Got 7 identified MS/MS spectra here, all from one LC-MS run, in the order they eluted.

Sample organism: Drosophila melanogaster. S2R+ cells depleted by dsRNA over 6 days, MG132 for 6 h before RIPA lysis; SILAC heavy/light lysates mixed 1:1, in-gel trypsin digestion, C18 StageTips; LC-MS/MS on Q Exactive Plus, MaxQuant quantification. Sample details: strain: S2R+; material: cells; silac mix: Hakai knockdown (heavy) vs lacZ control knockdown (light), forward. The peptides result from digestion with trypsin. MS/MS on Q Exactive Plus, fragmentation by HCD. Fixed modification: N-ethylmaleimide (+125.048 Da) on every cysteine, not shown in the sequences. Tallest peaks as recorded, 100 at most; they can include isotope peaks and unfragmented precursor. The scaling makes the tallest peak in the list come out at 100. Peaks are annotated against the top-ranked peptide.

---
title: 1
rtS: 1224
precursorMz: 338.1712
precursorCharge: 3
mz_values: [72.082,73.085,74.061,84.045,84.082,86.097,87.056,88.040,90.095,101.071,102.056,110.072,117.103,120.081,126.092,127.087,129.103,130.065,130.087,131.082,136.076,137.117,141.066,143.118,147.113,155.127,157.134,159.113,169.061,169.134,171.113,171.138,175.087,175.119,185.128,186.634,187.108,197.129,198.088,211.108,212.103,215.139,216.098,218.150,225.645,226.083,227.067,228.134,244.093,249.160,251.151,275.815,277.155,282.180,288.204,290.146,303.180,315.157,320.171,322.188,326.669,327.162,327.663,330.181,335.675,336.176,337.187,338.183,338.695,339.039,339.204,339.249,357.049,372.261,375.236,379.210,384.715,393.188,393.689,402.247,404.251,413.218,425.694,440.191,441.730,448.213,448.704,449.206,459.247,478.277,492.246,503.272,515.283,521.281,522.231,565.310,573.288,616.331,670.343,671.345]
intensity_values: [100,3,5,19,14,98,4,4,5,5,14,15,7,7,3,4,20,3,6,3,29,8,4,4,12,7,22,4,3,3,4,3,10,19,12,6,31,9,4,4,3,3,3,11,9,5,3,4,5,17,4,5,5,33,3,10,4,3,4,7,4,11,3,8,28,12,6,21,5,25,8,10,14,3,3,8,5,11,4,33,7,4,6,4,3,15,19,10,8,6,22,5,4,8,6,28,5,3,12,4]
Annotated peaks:
- 72.082: Imm-V
- 73.085: Imm-V 13C
- 84.045: Imm-Q-NH3
- 87.056: Imm-N
- 88.040: Imm-D
- 101.071: Imm-Q
- 110.072: Imm-H
- 120.081: Imm-F
- 175.119: y1
- 211.108: b2-NH3
- 228.134: b2
- 322.188: y2
- 327.162: y5-NH3(2+)
- 327.663: y5-NH3(2+) 13C
- 335.675: y5(2+)
- 336.176: y5(2+) 13C
- 393.188: y6(2+)
- 393.689: y6(2+) 13C
- 448.213: y7-H2O(2+)
- 448.704: y7-NH3(2+)
- 449.206: y7-NH3(2+) 13C
- 459.247: y3
- 573.288: y4
- 670.343: y5
- 671.345: y5 13C
Likeliest peptide: VQDPNHFR
ID confidence: secure
Mods: none
Monoisotopic mass: 1011.4886 Da
Matched intensity: 31%
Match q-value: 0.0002
Protein match: glycerol kinase (Gk2, Q961K9)

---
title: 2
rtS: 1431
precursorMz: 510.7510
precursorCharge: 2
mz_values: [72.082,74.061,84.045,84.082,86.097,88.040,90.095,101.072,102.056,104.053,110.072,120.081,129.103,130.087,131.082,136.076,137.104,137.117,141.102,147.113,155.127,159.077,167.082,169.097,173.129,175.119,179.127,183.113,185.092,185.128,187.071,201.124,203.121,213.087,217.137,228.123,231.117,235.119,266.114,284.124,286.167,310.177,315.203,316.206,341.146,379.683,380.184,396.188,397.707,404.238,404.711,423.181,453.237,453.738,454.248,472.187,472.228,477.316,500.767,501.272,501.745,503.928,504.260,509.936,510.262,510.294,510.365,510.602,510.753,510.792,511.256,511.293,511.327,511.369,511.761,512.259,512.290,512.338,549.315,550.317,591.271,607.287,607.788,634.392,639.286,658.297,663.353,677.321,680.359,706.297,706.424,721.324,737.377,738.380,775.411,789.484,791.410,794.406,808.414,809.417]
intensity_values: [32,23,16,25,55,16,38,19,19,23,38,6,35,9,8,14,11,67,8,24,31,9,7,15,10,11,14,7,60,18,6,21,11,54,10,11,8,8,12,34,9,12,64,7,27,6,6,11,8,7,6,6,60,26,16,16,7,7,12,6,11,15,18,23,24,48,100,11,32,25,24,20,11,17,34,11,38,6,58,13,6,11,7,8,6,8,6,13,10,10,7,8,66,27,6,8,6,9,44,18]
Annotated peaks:
- 84.082: Imm-K-NH3
- 88.040: a1
- 104.053: Imm-M
- 110.072: Imm-H
- 129.103: y1-H2O
- 130.087: y1-NH3
- 141.102: internal-PA-CO
- 147.113: y1
- 169.097: internal-PA
- 185.092: a2
- 201.124: y2-NH3
- 213.087: b2
- 235.119: internal-PH
- 266.114: b3-H2O
- 284.124: b3
- 315.203: y3
- 316.206: y3 13C
- 341.146: b4
- 404.711: y8(2+)
- 423.181: internal-GMPH
- 453.237: y9(2+)
- 453.738: y9(2+) 13C
- 472.187: b5
- 501.745: precursor-H2O(2+)
- 510.753: precursor(2+)
- 511.256: precursor(2+) 13C
- 549.315: y5
- 550.317: y5 13C
- 591.271: internal-PAGMPH
- 680.359: y6
- 706.297: b7
- 737.377: y7
- 738.380: y7 13C
- 808.414: y8
- 809.417: y8 13C
Likeliest peptide: DPAGMPHPAK
ID confidence: secure
Mods: none
Monoisotopic mass: 1019.4859 Da
Matched intensity: 46%
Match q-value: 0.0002

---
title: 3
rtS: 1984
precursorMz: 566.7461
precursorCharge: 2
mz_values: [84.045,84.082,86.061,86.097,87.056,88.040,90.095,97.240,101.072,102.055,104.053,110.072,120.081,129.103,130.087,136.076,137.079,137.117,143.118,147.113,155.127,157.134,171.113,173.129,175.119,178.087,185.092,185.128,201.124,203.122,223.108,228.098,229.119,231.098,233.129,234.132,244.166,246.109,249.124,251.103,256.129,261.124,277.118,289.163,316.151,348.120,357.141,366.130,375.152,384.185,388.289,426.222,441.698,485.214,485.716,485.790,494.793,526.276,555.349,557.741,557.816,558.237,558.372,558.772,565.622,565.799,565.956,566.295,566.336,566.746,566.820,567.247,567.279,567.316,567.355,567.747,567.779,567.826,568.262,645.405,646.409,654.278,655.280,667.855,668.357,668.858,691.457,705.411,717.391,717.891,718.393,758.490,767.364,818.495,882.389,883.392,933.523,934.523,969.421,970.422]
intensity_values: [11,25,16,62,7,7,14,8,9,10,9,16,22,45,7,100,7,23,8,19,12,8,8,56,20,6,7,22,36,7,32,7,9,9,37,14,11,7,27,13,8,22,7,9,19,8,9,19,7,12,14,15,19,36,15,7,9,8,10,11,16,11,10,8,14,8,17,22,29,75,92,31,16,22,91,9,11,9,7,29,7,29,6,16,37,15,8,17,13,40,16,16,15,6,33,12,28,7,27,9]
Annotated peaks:
- 86.097: Imm-L/I
- 87.056: Imm-N
- 88.040: Imm-D
- 110.072: Imm-H
- 136.076: Imm-Y
- 137.079: Imm-Y 13C
- 175.119: y1
- 223.108: a2
- 251.103: b2
- 289.163: y2
- 316.151: internal-SDL
- 348.120: b3-H2O
- 366.130: b3
- 384.185: y5(2+)
- 426.222: y3
- 441.698: y6(2+)
- 485.214: y7(2+)
- 485.716: y7(2+) 13C
- 557.741: precursor-H2O(2+)
- 558.237: precursor-H2O(2+) 13C
- 566.746: precursor(2+)
- 567.247: precursor(2+) 13C
- 654.278: y4
- 655.280: y4 13C
- 767.364: y5
- 882.389: y6
- 883.392: y6 13C
- 969.421: y7
- 970.422: y7 13C
Likeliest peptide: YSDLCHNR
ID confidence: secure
Mods: only the fixed ones
Monoisotopic mass: 1131.4767 Da
Matched intensity: 35%
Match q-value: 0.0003
Protein match: Probable arginine--tRNA ligase, cytoplasmic (ArgRS, Q9VXN4)
Likely also present: SGTELSGVVKR, 2+, precursor 566.82. Ions: b3 246.109, b4 375.152, y5 558.372, y6 645.405, y7 758.490

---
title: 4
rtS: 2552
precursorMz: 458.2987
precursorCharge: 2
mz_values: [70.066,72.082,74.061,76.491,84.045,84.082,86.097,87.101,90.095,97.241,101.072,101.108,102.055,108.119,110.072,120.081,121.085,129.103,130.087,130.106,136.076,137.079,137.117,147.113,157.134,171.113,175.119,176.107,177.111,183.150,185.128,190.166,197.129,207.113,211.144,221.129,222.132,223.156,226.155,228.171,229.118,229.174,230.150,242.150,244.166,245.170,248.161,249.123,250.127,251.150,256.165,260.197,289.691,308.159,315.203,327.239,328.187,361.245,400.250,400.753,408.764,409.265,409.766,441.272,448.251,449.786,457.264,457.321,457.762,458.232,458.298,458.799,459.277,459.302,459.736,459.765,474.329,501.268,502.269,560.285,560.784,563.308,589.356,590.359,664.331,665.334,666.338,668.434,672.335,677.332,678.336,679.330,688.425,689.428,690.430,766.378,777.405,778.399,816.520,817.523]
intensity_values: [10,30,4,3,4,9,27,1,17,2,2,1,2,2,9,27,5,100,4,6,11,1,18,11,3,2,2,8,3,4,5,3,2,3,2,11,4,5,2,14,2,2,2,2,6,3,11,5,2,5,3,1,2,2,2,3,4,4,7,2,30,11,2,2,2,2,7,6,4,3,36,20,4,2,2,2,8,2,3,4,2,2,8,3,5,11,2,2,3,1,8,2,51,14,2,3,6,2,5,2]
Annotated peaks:
- 72.082: Imm-V
- 74.061: Imm-T
- 84.082: Imm-K-NH3
- 86.097: Imm-L/I
- 87.101: Imm-L/I 13C
- 101.108: Imm-K
- 129.103: y1-H2O
- 130.087: y1-NH3
- 130.106: y1-H2O 13C
- 147.113: y1
- 211.144: b2-NH3
- 228.171: b2
- 229.174: b2 13C
- 230.150: y2-H2O
- 248.161: y2
- 327.239: b3
- 328.187: internal-VDI
- 361.245: y3
- 400.250: y7-NH3(2+)
- 400.753: y7-NH3(2+) 13C
- 408.764: y7(2+)
- 409.265: y7(2+) 13C
- 409.766: y7(2+) 13C2
- 441.272: internal-VDII
- 449.786: precursor-NH3(2+)
- 458.298: precursor(2+)
- 458.799: precursor(2+) 13C
- 459.302: precursor(2+) 13C2
- 474.329: y4
- 589.356: y5
- 590.359: y5 13C
- 668.434: b6
- 688.425: y6
- 689.428: y6 13C
- 690.430: y6 13C2
- 816.520: y7
- 817.523: y7 13C
Likeliest peptide: VKVDIITK
ID confidence: secure
Mods: none
Monoisotopic mass: 914.5801 Da
Matched intensity: 60%
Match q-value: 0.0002

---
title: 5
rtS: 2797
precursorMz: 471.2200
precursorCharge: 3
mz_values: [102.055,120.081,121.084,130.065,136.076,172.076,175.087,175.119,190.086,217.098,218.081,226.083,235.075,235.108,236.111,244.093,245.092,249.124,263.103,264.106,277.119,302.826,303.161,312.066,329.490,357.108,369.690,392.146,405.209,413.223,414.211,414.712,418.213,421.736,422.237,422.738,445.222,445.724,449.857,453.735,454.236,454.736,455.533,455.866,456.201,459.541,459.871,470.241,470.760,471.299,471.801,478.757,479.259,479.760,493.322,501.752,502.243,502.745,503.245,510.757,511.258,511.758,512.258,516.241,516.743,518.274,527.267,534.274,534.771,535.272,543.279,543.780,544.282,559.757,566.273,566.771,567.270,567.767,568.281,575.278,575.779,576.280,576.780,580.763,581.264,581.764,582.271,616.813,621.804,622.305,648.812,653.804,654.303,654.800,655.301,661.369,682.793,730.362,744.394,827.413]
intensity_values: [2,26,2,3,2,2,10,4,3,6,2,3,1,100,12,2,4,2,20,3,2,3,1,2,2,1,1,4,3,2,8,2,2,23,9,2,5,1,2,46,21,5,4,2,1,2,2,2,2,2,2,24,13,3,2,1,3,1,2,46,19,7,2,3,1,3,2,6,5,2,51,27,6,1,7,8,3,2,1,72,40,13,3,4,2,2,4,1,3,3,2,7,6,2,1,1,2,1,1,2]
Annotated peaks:
- 102.055: Imm-E
- 120.081: Imm-F
- 121.084: Imm-F 13C
- 136.076: Imm-Y
- 175.119: y1
- 226.083: internal-EN-H2O
- 235.108: a2
- 236.111: a2 13C
- 244.093: internal-EN
- 245.092: b2-H2O
- 249.124: internal-FE-CO
- 263.103: b2
- 264.106: b2 13C
- 277.119: internal-FE
- 369.690: y5(2+)
- 392.146: b3
- 405.209: y6(2+)
- 421.736: y7-CH4SO(2+)
- 422.237: y7-CH4SO(2+) 13C
- 422.738: y7-CH4SO(2+) 13C2
- 445.222: y7-NH3(2+)
- 445.724: y7-NH3(2+) 13C
- 453.735: y7(2+)
- 454.236: y7(2+) 13C
- 454.736: y7(2+) 13C2
- 478.757: y8-CH4SO(2+)
- 479.259: y8-CH4SO(2+) 13C
- 479.760: y8-CH4SO(2+) 13C2
- 502.243: y8-NH3(2+)
- 502.745: y8-NH3(2+) 13C
- 503.245: y8-NH3(2+) 13C2
- 510.757: y8(2+)
- 511.258: y8(2+) 13C
- 511.758: y8(2+) 13C2
- 512.258: y8(2+) 13C3
- 518.274: y4-CH4SO
- 543.279: y9-CH4SO(2+)
- 543.780: y9-CH4SO(2+) 13C
- 544.282: y9-CH4SO(2+) 13C2
- 566.273: y9-H2O(2+)
- 566.771: y9-H2O(2+) 13C
- 567.270: y9-H2O(2+) 13C2
- 567.767: y9-H2O(2+) 13C3
- 575.278: y9(2+)
- 575.779: y9(2+) 13C
- 576.280: y9(2+) 13C2
- 576.780: y9(2+) 13C3
- 582.271: y4
- 616.813: y10-CH4SO(2+)
- 648.812: y10(2+)
Likeliest peptide: DFENPARPM(+15.99)YR
ID confidence: secure
Mods: oxidation on M9
Monoisotopic mass: 1410.6350 Da
Matched intensity: 83%
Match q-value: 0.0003
Protein match: Protein ROP (Rop, Q07327)

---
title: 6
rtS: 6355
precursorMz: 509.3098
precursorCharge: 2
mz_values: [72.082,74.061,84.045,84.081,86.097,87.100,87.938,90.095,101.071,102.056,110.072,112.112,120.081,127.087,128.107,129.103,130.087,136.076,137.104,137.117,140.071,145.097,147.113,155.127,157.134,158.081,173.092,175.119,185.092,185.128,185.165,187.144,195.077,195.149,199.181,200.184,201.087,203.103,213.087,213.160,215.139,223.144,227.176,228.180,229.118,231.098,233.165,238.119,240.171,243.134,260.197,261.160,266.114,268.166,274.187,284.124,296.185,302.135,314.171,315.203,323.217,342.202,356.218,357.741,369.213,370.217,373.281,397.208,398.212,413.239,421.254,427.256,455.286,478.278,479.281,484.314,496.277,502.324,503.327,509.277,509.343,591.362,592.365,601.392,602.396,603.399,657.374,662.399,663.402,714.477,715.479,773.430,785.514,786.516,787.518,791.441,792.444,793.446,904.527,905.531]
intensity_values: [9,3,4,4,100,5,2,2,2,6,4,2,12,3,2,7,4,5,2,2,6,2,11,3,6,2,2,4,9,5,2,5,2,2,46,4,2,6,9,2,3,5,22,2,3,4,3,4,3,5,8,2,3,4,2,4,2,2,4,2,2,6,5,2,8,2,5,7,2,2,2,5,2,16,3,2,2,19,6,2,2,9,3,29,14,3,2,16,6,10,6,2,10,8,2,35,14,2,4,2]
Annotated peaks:
- 72.082: Imm-V
- 84.045: Imm-E-H2O
- 86.097: Imm-L/I
- 87.100: Imm-L/I 13C
- 102.056: Imm-E
- 120.081: Imm-F
- 157.134: internal-AI-CO
- 173.092: internal-EA-CO
- 175.119: y1
- 185.128: internal-AI
- 199.181: a2
- 200.184: a2 13C
- 201.087: internal-EA
- 215.139: internal-LE-CO
- 227.176: b2
- 228.180: b2 13C
- 243.134: internal-LE
- 274.187: y2
- 296.185: y5(2+)
- 314.171: internal-LEA
- 356.218: b3
- 421.254: y3
- 427.256: b4
- 478.278: y4
- 479.281: y4 13C
- 591.362: y5
- 592.365: y5 13C
- 662.399: y6
- 663.402: y6 13C
- 773.430: y7-H2O
- 791.441: y7
- 792.444: y7 13C
- 793.446: y7 13C2
- 904.527: y8
- 905.531: y8 13C
Likeliest peptide: LLEAIGFVR
ID confidence: secure
Mods: none
Monoisotopic mass: 1016.6019 Da
Matched intensity: 54%
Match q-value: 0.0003
Protein match: Peptide-N(4)-(N-acetyl-beta-glucosaminyl)asparagine amidase (Pngl, Q7KRR5)

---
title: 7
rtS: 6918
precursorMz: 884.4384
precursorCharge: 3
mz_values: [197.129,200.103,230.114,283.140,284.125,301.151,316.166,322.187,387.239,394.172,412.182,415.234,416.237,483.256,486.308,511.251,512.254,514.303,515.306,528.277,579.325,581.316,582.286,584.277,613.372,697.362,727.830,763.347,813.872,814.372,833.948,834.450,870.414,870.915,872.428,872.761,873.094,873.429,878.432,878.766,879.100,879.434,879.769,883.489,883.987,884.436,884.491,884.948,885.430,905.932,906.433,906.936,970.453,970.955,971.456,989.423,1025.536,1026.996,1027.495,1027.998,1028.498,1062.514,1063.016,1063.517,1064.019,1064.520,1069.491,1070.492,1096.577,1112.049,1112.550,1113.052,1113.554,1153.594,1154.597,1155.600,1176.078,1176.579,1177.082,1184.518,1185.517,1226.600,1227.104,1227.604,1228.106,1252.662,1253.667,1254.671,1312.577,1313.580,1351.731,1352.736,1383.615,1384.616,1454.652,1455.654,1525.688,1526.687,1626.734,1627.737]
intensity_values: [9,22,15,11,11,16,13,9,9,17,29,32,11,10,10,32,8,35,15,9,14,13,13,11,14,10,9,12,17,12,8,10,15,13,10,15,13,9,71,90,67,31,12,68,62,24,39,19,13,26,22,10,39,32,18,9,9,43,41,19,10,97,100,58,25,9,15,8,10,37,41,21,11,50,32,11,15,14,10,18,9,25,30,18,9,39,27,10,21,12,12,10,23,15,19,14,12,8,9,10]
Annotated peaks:
- 200.103: b2
- 230.114: internal-TQ
- 283.140: b3-H2O
- 284.125: b3-NH3
- 301.151: b3
- 322.187: y2
- 412.182: b4-NH3
- 511.251: b5-NH3
- 512.254: b5-NH3 13C
- 528.277: b5
- 579.325: y4
- 582.286: b6-NH3
- 727.830: y13(2+)
- 763.347: y14(2+)
- 813.872: y15(2+)
- 814.372: y15(2+) 13C
- 870.414: y16(2+)
- 870.915: y16(2+) 13C
- 878.432: precursor-H2O(3+)
- 878.766: precursor-H2O(3+) 13C
- 879.100: precursor-H2O(3+) 13C2
- 879.434: precursor-H2O(3+) 13C3
- 884.436: precursor(3+)
- 905.932: y17(2+)
- 906.433: y17(2+) 13C
- 906.936: y17(2+) 13C2
- 970.453: y18(2+)
- 970.955: y18(2+) 13C
- 971.456: y18(2+) 13C2
- 1026.996: y19(2+)
- 1027.495: y19(2+) 13C
- 1027.998: y19(2+) 13C2
- 1028.498: y19(2+) 13C3
- 1062.514: y20(2+)
- 1063.016: y20(2+) 13C
- 1063.517: y20(2+) 13C2
- 1064.019: y20(2+) 13C3
- 1069.491: y9
- 1070.492: y9 13C
- 1112.049: y21(2+)
- 1112.550: y21(2+) 13C
- 1113.052: y21(2+) 13C2
- 1113.554: y21(2+) 13C3
- 1176.078: y22(2+)
- 1176.579: y22(2+) 13C
- 1177.082: y22(2+) 13C2
- 1184.518: y10
- 1185.517: y10 13C
- 1226.600: y23(2+)
- 1227.104: y23(2+) 13C
- 1227.604: y23(2+) 13C2
- 1228.106: y23(2+) 13C3
- 1312.577: y11
- 1313.580: y11 13C
- 1383.615: y12
- 1384.616: y12 13C
- 1454.652: y13
- 1455.654: y13 13C
- 1525.688: y14
- 1526.687: y14 13C
- 1626.734: y15
- 1627.737: y15 13C
Likeliest peptide: QATQVALEALTAAAQDNSSSDEKFR
ID confidence: secure
Mods: none
Monoisotopic mass: 2650.2835 Da
Matched intensity: 68%
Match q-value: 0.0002
Protein match: T-complex protein 1 subunit beta (CCT2, Q9W392)